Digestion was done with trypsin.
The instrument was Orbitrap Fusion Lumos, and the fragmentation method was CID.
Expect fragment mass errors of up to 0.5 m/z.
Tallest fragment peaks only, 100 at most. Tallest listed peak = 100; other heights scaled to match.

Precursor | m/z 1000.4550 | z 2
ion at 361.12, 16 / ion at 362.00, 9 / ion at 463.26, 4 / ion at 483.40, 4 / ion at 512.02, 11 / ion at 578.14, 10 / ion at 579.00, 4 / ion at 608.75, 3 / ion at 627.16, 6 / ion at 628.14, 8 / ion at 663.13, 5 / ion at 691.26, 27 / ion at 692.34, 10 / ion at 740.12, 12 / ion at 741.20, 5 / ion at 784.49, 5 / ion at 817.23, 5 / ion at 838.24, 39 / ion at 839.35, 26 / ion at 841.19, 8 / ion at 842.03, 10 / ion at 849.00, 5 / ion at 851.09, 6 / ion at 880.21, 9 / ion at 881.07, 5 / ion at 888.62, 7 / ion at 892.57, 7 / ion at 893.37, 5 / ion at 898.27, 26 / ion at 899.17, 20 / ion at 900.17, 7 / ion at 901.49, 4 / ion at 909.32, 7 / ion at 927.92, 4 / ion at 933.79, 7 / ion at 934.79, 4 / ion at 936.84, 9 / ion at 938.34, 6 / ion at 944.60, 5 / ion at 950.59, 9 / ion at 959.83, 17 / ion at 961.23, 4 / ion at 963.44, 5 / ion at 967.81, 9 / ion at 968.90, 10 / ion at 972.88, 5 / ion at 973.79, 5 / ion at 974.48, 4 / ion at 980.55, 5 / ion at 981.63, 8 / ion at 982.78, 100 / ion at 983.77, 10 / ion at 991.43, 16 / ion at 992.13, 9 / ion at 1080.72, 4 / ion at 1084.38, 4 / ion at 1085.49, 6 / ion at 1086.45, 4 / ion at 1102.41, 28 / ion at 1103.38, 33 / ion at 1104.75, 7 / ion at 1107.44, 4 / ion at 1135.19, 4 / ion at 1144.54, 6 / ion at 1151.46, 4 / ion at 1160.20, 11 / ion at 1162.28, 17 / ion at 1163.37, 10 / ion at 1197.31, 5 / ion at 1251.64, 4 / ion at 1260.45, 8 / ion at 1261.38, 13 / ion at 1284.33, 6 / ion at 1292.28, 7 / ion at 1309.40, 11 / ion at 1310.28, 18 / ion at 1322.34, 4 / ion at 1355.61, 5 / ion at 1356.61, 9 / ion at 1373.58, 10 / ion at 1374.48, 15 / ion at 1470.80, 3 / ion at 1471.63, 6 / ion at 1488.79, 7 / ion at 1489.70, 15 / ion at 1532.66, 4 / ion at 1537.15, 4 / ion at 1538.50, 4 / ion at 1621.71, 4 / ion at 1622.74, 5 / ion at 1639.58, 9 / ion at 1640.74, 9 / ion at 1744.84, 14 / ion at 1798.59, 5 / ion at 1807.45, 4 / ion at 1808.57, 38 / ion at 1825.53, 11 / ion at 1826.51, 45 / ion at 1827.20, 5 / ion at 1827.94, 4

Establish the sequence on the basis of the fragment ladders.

The 2+ precursor at m/z 1000.4550 corresponds to a neutral mass of 1998.895 Da.

From the C-terminus, the y series, with water plus one proton (19.018) as its origin:
y2 361.12: +342.10 = perhaps R + W (order unknown)
y 512.02: +150.90 = an unassigned stretch
y 627.16: +115.14 = D
y 740.12: +112.96 = L/I
y 841.19: +101.07 = T
y 898.27: +57.08 = G
y 1162.28: +264.01 = perhaps T + Y (order unknown)
y 1309.40: +147.12 = tentatively F, or M(+15.99)
From the last y ion to the intact peptide (MH+): 690.50 = an unassigned stretch

Series: b; read from: N-terminus; start: a proton (1.007):
b2 463.26: +462.25 = perhaps A + S, or G + T, after taking off the terminal +304.21 (order unknown)
b3 578.14: +114.88 = D
b4 691.26: +113.12 = L/I
b5 838.24: +146.98 = tentatively F, or M(+15.99)
b7 1102.41: +264.17 = perhaps T + Y (order unknown)
b9 1260.45: +158.04 = perhaps A + S, or G + T (order unknown)
b10 1373.58: +113.13 = L/I
b12 1639.58: +266.00 = perhaps C + Y, or E + H (order unknown)
b13 1825.53: +185.95 = W
End of the b ladder to MH+ - H2O: 156.36 = R

Partial sequence: <462.25>DL<146.98><264.17>GTLD<150.90>WR. Leu and Ile weigh the same, so both are written L.

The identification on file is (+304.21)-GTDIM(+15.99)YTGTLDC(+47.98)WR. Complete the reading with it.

Gap 462.25 -> (+304.21)-GT (462.276)
Gap 146.98 -> M(+15.99) (147.035)
Gap 264.17 -> YT (264.111)
Gap 150.90 -> C(+47.98) (150.994)
Calculated mass 1998.899 Da; observed 1998.895 Da.

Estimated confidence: 90%
Peak labels:
361.12: y2
463.26: b2
512.02: y3
578.14: b3
579.00: b3 iso1
627.16: y4
691.26: b4
692.34: b4 iso1
740.12: y5
741.20: y5 iso1
838.24: b5
839.35: b5 iso1
841.19: y6
880.21: y7-H2O
881.07: y7-H2O iso1
898.27: y7
991.43: p-H2O²⁺
992.13: p-NH3²⁺
1084.38: b7-H2O
1102.41: b7
1162.28: y9
1163.37: y9 iso1
1260.45: b9
1292.28: y10-NH3
1309.40: y10
1355.61: b10-H2O
1373.58: b10
1639.58: b12
1640.74: b12 iso1
1825.53: b13